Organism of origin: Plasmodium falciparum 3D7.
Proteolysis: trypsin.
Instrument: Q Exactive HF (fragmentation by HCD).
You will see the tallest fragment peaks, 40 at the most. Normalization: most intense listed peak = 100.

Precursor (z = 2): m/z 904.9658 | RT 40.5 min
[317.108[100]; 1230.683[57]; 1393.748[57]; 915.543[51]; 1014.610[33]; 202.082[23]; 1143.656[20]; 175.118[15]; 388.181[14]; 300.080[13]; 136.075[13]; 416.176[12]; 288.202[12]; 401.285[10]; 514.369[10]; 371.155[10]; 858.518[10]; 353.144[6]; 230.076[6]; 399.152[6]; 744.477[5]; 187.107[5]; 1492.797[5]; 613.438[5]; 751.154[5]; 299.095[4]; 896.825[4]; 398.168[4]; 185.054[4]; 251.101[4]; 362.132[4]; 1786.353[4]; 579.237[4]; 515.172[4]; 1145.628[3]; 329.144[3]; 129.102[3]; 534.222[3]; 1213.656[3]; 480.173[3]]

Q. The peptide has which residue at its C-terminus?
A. The residue is arginine (R).

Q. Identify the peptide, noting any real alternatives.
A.
#1 SNDVYSEVGNMVLILR, probability 99%

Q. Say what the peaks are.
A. [(175.118, "y1+"), (288.202, "y2+"), (401.285, "y3+"), (514.369, "y4+"), (613.438, "y5+"), (744.477, "y6+"), (858.518, "y7+"), (915.543, "y8+"), (1014.610, "y9+"), (1143.656, "y10+"), (1230.683, "y11+"), (1393.748, "y12+"), (202.082, "b2+"), (317.108, "b3+"), (416.176, "b4+"), (579.237, "b5+"), (1213.656, "y11-NH3+"), (185.054, "b2-NH3+"), (299.095, "b3-H2O+"), (300.080, "b3-NH3+"), (398.168, "b4-H2O+"), (399.152, "b4-NH3+"), (388.181, "a4+"), (230.076, "internal ND"), (251.101, "internal YS"), (329.144, "internal NDV"), (136.075, "imm(Y)")]

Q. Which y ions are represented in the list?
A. y1, y2, y3, y4, y5, y6, y7, y8, y9, y10, y11 and y12.

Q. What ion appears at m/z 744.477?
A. The identity of the m/z 744.477 peak is y6+: the last 6 residues (MVLILR), charge 1+.

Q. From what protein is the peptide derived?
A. Vesicle-fusing ATPase (PF3D7_0303000, O77313), residues 37 to 52.

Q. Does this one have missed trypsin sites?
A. It has none.